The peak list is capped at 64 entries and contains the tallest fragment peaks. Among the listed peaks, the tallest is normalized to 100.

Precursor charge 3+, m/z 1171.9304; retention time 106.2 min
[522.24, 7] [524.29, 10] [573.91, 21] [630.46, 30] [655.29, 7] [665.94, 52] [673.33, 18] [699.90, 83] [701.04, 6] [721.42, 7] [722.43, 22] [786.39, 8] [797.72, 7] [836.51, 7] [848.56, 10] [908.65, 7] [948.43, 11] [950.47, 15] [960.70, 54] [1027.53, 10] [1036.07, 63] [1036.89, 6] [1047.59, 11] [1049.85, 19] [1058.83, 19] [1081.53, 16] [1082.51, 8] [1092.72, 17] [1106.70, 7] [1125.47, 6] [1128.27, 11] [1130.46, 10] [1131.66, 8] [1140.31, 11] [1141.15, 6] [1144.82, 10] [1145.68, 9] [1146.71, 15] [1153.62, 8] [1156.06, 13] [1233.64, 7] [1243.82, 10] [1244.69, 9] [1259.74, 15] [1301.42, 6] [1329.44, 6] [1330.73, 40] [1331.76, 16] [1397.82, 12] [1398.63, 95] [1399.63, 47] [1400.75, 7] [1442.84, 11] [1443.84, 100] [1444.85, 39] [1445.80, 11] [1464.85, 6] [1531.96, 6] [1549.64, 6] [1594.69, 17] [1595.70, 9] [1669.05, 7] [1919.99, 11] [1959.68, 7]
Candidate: [TMTpro]-WIDTQVVLALPYDTPVPGYMNNTVN[Deamidated]TMR
Probability: 45%
Alternative assignments: [TMTpro]-WIDTQVVLALPYDTPVPGYMNN[Deamidated]TVNTMR (45%); [TMTpro]-WIDTQVVLALPYDTPVPGYMN[Deamidated]NTVNTMR (5%)
Source protein: Glycogen phosphorylase, liver form (PYGL, P06737) | Taxon: Homo sapiens | Precursor neutral mass: 3512.769 Da
Marked peaks (best match):
522.24  y4+
722.43  y6+
836.51  y7+
950.47  y8+
1081.53  y9+
1398.63  y12+
699.90  y12++
1594.69  y14+
797.72  y14++
848.56  y15++
1036.07  y18++
1092.72  y19++
1128.27  y20++
948.43  b5+
1047.59  b6+
524.29  b6++
1146.71  b7+
573.91  b7++
1259.74  b8+
630.46  b8++
665.94  b9++
1443.84  b10+
1919.99  b14+
960.70  b14++
1058.83  b16++
1049.85  b16-H2O++
1330.73  b9+ or b21-H2O++
1082.51  y9+ isotope
1399.63  y12+ isotope
1444.85  b10+ isotope
1595.70  y14+ isotope

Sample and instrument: The sample analysed here came from Homo sapiens. Sample conditions: material: retina (macular punch inferior to fovea); mixed in multiplex: post-mortem interval 12 h and 18 h, 7 donors; fraction: high pH fraction 31% acetonitrile. The protease here was trypsin. MS2 spectra: CID, acquired on Orbitrap Eclipse. Fragments were measured at unit resolution, so match them within 0.5 m/z.